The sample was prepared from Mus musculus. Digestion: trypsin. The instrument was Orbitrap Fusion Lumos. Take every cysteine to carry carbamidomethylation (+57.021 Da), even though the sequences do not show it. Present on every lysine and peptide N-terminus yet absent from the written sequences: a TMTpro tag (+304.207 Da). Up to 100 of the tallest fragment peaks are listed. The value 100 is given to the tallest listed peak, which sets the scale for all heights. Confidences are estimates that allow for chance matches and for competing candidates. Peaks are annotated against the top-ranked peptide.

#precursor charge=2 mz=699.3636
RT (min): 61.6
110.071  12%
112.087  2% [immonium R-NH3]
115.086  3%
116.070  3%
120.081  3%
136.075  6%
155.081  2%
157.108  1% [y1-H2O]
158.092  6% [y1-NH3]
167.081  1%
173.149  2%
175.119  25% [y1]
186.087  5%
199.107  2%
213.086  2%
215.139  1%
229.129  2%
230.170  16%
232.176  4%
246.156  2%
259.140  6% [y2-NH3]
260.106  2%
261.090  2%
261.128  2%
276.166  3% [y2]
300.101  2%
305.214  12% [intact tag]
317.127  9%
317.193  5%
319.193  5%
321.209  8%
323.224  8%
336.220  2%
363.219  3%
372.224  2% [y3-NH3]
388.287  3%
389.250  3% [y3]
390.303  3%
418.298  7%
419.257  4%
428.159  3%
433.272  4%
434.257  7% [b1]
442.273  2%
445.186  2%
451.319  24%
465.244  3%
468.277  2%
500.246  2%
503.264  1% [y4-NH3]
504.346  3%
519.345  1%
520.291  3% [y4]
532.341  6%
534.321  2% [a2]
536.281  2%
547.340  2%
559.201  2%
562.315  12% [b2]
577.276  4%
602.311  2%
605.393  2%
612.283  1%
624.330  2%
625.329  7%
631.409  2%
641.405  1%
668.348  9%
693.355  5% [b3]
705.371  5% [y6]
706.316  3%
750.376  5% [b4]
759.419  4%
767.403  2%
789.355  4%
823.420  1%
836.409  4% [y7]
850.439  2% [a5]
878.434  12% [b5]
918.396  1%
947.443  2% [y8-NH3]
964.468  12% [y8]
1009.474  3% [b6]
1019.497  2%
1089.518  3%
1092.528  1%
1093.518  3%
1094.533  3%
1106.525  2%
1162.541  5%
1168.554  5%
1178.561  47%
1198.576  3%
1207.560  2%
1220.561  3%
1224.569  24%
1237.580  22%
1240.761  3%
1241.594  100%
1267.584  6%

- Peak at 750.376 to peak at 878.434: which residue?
  Observed 128.058, residue mass 128.059, matched to glutamine (Q).

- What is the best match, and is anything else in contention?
  EQMGQMLTR, firm, 99%
Probable second peptide in the scan: LEM[+15.9949]EMEAAR, charge 2, m/z 700.35; its peaks: y2 246.16, y3 317.19, b2 547.34, y5 577.28, y6 706.32, b4 823.42